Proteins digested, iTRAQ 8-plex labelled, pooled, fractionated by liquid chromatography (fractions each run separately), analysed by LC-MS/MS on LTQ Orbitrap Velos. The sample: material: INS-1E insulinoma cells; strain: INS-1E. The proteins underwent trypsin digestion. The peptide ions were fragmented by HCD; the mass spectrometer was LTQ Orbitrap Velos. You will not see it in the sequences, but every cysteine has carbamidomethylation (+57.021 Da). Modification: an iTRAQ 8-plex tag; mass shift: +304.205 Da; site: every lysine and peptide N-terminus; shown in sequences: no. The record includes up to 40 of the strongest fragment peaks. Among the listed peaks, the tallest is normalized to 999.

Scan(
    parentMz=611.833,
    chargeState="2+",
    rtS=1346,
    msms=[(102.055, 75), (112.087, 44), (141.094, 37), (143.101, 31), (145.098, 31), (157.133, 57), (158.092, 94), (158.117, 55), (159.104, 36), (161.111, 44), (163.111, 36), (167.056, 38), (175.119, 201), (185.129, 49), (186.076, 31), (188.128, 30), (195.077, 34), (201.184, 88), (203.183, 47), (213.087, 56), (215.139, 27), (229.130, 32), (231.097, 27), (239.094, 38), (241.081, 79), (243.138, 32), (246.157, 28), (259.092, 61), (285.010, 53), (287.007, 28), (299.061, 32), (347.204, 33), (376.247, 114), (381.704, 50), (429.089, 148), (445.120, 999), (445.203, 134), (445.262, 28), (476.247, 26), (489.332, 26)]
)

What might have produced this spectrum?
{"ALEEETAR": 0.99}

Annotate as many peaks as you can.
y1 (175.119); b1 (376.247); y1-NH3 (158.092); imm E (102.055); imm R-NH3 (112.087); y3 (347.204); y2-NH3 (229.130); y2 (246.157); y4 (476.247); b2 (489.332)

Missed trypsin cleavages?
No, none.

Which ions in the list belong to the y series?
y1, y2, y3 and y4.